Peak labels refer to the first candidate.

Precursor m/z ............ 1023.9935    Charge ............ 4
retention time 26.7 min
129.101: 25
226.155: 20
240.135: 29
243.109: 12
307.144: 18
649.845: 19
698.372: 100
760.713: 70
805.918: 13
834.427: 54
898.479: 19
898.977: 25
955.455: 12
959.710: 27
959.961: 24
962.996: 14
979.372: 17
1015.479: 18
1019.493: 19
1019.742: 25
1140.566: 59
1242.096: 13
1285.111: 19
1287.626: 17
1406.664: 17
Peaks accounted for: 226.16 = internal KP, 240.14 = b2-H2O, 243.11 = internal NQ, 649.85 = y12++, 698.37 = y13++, 760.71 = y21+++, 805.92 = y15++, 834.43 = y16++, 898.48 = y17++, 898.98 = y17++ isotope, 955.46 = b17++, 963.00 = y18++, 1019.49 = prec-NH3++++, 1019.74 = prec-NH3++++ isotope, 1140.57 = y21++
Best hit: EKPKEVAENQQNQSSDPEEEKGSQPPPAAESQSSLRR as its M+1 isotope, 20% or EKPKEVAENQQN(deam)QSSDPEEEKGSQPPPAAESQSSLRR, 15% or EKPKEVAENQQNQ(deam)SSDPEEEKGSQPPPAAESQSSLRR, 15% or EKPKEVAEN(deam)QQNQSSDPEEEKGSQPPPAAESQSSLRR, 15% or anything else, 35%

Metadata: The sample was taken from Homo sapiens. Recorded for this sample: clinical group: histologically normal; time: fetal; material: liver; extract: basic reversed-phase peptide fractionation; method: basic reversed-phase fractionation, LTQ Orbitrap Elite; fraction: 19. Digestion was done with trypsin. Acquired with HCD fragmentation.